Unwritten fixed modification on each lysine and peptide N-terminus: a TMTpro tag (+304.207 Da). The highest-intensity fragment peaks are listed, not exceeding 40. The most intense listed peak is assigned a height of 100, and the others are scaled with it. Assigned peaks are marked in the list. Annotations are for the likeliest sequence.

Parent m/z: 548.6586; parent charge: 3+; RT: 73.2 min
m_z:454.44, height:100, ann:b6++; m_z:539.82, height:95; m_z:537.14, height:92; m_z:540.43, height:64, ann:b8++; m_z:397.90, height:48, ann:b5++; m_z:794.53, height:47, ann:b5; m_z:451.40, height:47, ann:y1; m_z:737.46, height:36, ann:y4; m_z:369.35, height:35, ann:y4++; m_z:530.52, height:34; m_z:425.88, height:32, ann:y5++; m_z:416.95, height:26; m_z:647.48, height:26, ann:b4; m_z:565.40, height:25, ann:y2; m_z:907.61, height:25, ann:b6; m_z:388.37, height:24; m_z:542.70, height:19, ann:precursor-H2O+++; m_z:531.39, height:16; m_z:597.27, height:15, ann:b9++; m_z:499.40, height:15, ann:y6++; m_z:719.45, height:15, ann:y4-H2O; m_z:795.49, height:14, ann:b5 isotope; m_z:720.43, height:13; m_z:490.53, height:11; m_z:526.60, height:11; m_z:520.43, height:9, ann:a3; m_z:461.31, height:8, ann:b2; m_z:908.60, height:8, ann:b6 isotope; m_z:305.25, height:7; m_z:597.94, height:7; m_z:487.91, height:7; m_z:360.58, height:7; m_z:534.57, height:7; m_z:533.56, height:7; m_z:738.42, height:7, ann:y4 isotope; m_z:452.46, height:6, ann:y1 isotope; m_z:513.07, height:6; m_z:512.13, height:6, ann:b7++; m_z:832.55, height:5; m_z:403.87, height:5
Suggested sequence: GVSVFLN(deam)GNK
Chance of being right: 95%
Monoisotopic mass: 1642.9540 Da
Mass error: +0.0 ppm
Intensity explained: 61%
Cleavages seen: 7 of 9
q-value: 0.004
Order not shown by the fragments: G1-V2, S3-V4

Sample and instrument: Organism: Drosophila melanogaster. Conditions of this sample: material: larval brain; extract: streptavidin pull-down of biotinylated proteins. Proteins were subjected to digestion with trypsin. Spectra were acquired by CID fragmentation; the instrument was Orbitrap Fusion Lumos. Fragment tolerance: 0.5 m/z.